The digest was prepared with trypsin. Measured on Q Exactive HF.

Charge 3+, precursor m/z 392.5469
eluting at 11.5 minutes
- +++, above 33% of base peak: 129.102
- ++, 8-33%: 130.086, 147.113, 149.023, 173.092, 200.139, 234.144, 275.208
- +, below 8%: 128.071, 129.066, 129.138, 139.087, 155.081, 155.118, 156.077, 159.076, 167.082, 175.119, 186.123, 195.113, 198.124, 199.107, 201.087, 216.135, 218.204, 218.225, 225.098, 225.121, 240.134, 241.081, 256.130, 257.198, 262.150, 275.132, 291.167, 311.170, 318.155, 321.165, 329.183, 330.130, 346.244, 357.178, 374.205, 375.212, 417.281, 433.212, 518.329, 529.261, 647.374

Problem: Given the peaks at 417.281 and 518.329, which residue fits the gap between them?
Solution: The match is threonine (T): gap 101.048, residue mass 101.048.

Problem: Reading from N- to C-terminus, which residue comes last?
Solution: Lysine (K)

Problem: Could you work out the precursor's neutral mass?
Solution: Computed: 1174.619 Da. Method: (m/z − 1.00728) × 3.

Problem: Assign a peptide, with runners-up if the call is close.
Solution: AKAEEETAAKK (0.98)

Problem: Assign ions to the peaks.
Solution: 129.102 y1-H2O, 130.086 y1-NH3, 147.113 y1, 200.139 b2, 256.130 b5-H2O^2, 257.198 y2-H2O, 275.208 y2, 311.170 int(KAE-H2O), 329.183 int(KAE), 330.130 int(AEE), 346.244 y3, 417.281 y4, 518.329 y5, 529.261 b5, 647.374 y6

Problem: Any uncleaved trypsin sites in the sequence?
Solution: The enzyme failed to cut after K2 and K10, giving a count of 2.

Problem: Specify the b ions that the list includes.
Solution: b2 and b5.

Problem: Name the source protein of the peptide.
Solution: 60S ribosomal protein L13 (IFM46972_10174, A0A8H3SAR8, Aspergillus udagawae), residues 226 to 236; number of other genes with the same peptide: 2.